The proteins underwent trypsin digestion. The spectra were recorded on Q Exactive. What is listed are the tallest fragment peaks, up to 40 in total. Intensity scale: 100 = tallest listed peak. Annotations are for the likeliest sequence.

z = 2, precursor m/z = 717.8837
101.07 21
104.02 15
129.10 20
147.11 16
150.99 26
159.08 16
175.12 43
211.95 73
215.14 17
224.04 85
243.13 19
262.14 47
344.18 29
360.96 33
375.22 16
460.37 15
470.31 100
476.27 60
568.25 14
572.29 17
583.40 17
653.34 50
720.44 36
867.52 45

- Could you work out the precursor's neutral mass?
  1433.753 Da, i.e. (m/z − 1.00728) × 2.

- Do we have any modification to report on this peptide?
  The answer is no.

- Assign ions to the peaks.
  175.12 y1; 470.31 y4; 583.40 y5; 720.44 y6; 867.52 y7; 159.08 b2; 568.25 b6; 572.29 b11-18(2+); 101.07 Imm-Q

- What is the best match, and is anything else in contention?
  SAQGSHFHIPVVR - confident, 99%

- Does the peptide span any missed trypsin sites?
  None were missed.

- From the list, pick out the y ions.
  y1, y4, y5, y6 and y7.